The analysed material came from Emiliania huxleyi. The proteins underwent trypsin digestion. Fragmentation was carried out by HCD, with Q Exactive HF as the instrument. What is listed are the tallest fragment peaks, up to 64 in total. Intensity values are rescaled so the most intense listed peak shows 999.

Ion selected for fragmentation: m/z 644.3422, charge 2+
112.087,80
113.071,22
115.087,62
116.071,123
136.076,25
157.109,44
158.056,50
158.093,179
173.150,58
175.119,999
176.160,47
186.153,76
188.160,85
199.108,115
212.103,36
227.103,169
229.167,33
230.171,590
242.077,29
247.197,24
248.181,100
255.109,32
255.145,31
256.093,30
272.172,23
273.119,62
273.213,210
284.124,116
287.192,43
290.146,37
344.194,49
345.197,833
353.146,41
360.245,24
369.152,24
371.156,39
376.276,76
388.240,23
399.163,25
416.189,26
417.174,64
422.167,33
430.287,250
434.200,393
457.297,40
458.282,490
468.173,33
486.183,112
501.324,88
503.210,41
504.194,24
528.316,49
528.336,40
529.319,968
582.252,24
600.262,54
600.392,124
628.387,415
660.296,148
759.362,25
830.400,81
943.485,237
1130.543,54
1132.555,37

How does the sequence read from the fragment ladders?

Precursor m/z = 644.3422, charge = 2+, neutral mass = 1286.670 Da.

y series, read from the C-terminus, beginning at water plus a proton (19.018):
y1 175.119: +156.101 = R
y2 290.146: +115.027 = D
y4 434.200: +144.054 = possibly G + S (order not shown)
y6 660.296: +226.096 = possibly E + P (order not shown)
y7 759.362: +99.066 = V
y8 830.400: +71.038 = A
y9 943.485: +113.085 = L/I
Step from the final y ion to the whole peptide (MH+): 344.19 = D with the terminal +229.16

The b series is read from the N-terminus and starts from a proton (1.007):
b1 345.197: +344.190 = D with the terminal +229.16
b2 458.282: +113.085 = L/I
b3 529.319: +71.037 = A
b4 628.387: +99.068 = V

What the steps support is [+229.1629]-DLAV(226.096 Da)(144.054 Da)DR; they leave the rest open. L stands for leucine or isoleucine, which have the same mass.

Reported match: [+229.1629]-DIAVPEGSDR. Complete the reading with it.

PE weighs 226.095, for the gap of 226.096.
GS weighs 144.053, for the gap of 144.054.
Peptide mass: 1286.667 Da (calculated).

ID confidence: 99%
Assignments: 175.119 y1; 290.146 y2; 434.200 y4; 660.296 y6; 759.362 y7; 830.400 y8; 943.485 y9; 345.197 b1; 458.282 b2; 529.319 b3; 628.387 b4; 157.109 y1-H2O; 158.093 y1-NH3; 273.119 y2-NH3; 416.189 y4-H2O; 417.174 y4-NH3; 430.287 a2; 501.324 a3; 600.392 a4; 199.108 int. PE-CO; 227.103 int. PE; 284.124 int. PEG; 371.156 int. PEGS; 486.183 int. PEGSD; 112.087 immonium R-NH3; 230.171 intact tag